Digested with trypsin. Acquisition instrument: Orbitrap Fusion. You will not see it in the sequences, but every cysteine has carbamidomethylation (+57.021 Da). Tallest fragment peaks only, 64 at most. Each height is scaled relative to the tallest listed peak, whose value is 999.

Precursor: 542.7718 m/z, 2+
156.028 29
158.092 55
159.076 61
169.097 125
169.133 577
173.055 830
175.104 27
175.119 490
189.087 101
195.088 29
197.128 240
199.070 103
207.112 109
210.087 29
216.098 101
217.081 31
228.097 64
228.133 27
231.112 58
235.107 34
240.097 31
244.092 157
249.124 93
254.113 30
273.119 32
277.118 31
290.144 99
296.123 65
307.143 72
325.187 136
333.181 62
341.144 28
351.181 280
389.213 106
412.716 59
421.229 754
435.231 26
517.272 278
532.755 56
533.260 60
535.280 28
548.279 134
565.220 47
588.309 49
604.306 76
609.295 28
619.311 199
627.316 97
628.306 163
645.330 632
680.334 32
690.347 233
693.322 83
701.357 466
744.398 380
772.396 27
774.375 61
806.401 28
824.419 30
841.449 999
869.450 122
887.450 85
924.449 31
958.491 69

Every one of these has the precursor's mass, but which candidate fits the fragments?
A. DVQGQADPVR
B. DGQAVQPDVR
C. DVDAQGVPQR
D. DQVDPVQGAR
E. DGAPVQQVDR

E: DGAPVQQVDR. Matches among the b and y ions: 1 for A, 3 for B, 1 for C, 4 for D and 11 for E.

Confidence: near certain, 99%
Identified fragments:
175.119,y1
290.144,y2
389.213,y3
517.272,y4
645.330,y5
744.398,y6
841.449,y7
421.229,y7^2+
173.055,b2
244.092,b3
341.144,b4
158.092,y1-NH3
273.119,y2-NH3
627.316,y5-H2O
628.306,y5-NH3
824.419,y7-NH3
412.716,y7-NH3^2+
216.098,a3
169.097,int(AP)
169.133,int(PV-CO)
197.128,int(PV)
228.133,int(VQ)
325.187,int(PVQ)
Likely co-fragmented peptide: DTPAPGSVGER, charge 2, m/z 543.26; its peaks: b2 217.081, y6 604.306, y7 701.357, y8 772.396, y9 869.450